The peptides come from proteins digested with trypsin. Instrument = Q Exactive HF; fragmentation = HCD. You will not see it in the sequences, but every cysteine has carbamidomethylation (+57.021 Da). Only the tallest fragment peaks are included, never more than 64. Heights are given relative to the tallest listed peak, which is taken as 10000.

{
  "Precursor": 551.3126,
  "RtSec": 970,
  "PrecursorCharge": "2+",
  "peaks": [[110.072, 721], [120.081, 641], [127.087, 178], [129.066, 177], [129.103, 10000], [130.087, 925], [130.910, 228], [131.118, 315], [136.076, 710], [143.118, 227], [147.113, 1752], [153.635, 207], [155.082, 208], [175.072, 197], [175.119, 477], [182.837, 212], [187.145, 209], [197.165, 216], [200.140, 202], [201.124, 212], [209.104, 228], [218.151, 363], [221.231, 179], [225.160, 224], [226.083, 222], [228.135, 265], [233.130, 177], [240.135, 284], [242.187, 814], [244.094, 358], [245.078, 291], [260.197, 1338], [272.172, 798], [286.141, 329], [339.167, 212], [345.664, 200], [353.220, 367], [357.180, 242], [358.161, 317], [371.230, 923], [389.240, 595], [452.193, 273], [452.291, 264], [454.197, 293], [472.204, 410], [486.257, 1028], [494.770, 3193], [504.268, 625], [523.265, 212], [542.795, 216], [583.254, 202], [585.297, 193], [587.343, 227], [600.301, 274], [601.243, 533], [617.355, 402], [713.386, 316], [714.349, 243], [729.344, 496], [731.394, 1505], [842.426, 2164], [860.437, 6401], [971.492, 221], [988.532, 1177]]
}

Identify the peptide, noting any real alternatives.
IKENLDELK
Estimated probability: 99%

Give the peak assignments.
129.103 y1-H2O | 130.087 y1-NH3 | 147.113 y1 | 200.140 internal NL-CO | 225.160 b2-NH3 | 226.083 internal EN-H2O | 228.135 internal NL | 242.187 b2 | 244.094 internal EN | 245.078 internal DE | 260.197 y2 | 339.167 internal ENL-H2O | 353.220 b3-H2O | 357.180 internal ENL | 358.161 internal LDE | 371.230 b3 | 389.240 y3 | 472.204 internal ENLD | 486.257 y4-H2O | 494.770 y8²⁺ | 504.268 y4 | 542.795 precursor-NH3²⁺ | 617.355 y5 | 713.386 b6 | 731.394 y6 | 842.426 b7 | 860.437 y7 | 988.532 y8